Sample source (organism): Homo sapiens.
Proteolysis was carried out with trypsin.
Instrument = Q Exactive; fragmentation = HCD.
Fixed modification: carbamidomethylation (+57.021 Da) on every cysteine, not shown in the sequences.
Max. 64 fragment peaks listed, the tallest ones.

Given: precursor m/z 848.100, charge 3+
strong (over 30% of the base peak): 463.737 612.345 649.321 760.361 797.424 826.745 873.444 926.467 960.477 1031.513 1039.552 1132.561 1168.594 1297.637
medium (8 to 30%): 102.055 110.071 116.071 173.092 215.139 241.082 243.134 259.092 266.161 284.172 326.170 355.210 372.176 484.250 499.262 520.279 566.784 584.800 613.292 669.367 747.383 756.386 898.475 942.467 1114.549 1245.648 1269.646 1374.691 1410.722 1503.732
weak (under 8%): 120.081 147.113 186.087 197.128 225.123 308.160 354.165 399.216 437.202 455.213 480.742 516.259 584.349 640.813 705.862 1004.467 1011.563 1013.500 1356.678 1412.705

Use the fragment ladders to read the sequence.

The precursor has m/z 848.100 and charge 3+, which gives a neutral mass of 2541.278 Da.

In the y series, reading runs from the C-terminus and begins at water plus a proton (19.018):
y1 147.113: +128.095 = K
y2 284.172: +137.059 = H
y3 355.210: +71.038 = A
y4 484.250: +129.040 = E
y5 613.292: +129.042 = E
y6 760.361: +147.069 = F
y7 873.444: +113.083 = L/I
y8 960.477: +87.033 = S
y9 1031.513: +71.036 = A
y10 1132.561: +101.048 = T
y11 1245.648: +113.087 = L/I
y12 1374.691: +129.043 = E
y13 1503.732: +129.041 = E
Difference between MH+ and the last y ion: 1038.55 = residues not identified by this step

b series | from N-terminus | start H+ (1.007):
b(n) 499.262: +498.255 = residues not identified by this step
b(n) 612.345: +113.083 = L/I
b(n) 669.367: +57.022 = G
b(n) 797.424: +128.057 = Q
b(n) 926.467: +129.043 = E
b(n) 1039.552: +113.085 = L/I
b(n) 1168.594: +129.042 = E
b(n) 1297.637: +129.043 = E
b(n) 1410.722: +113.085 = L/I

From these steps alone: [498.255]LGQELEELTASLFEEAHK. L is written for L/I.

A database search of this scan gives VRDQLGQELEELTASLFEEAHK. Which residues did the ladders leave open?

VRDQ accounts for the 498.255 gap (calc. 498.255).
Whole peptide: calculated 2541.271 Da, measured 2541.278.

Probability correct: 99%
Peak annotations:
| m/z | ion |
|---|---|
| 1132.561 | y10 |
| 960.477 | y8 |
| 926.467 | b8 |
| 1031.513 | y9 |
| 1297.637 | b11 |
| 760.361 | y6 |
| 1039.552 | b9 |
| 1168.594 | b10 |
| 797.424 | b7 |
| 873.444 | y7 |
| 649.321 | b11(2+) |
| 612.345 | b5 |
| 463.737 | b8(2+) |
| 1245.648 | y11 |
| 284.172 | y2 |
| 584.800 | b10(2+) |
| 613.292 | y5 |
| 102.055 | Imm-E |
| 215.139 | int. LT |
| 1374.691 | y12 |
| 243.134 | int. EL |
| 1410.722 | b12 |
| 259.092 | int. EE |
| 520.279 | b9(2+) |
| 355.210 | y3 |
| 484.250 | y4 |
| 372.176 | int. ELE |
| 1503.732 | y13 |
| 1114.549 | y10-H2O |
| 669.367 | b6 |
| 756.386 | b13(2+) |
| 173.092 | int. TA |
| 499.262 | b4 |
| 747.383 | b13-H2O(2+) |
| 266.161 | y2-H2O |
| 110.071 | Imm-H |
| 1269.646 | a11 |
| 241.082 | int. EE-H2O |
| 566.784 | y10(2+) |
| 942.467 | y8-H2O |
| 898.475 | a8 |
| 480.742 | y8(2+) |
| 197.128 | int. LT-H2O |
| 1013.500 | y9-H2O |
| 147.113 | y1 |
| 399.216 | b7(2+) |
| 120.081 | b2-NH3(2+) |
| 584.349 | a5 |
| 186.087 | int. GQ |
| 354.165 | int. ELE-H2O |
| 1011.563 | a9 |
| 705.862 | b12(2+) |
| 1356.678 | y12-H2O |
| 516.259 | y9(2+) |
| 640.813 | b11-NH3(2+) |
| 225.123 | int. EL-H2O |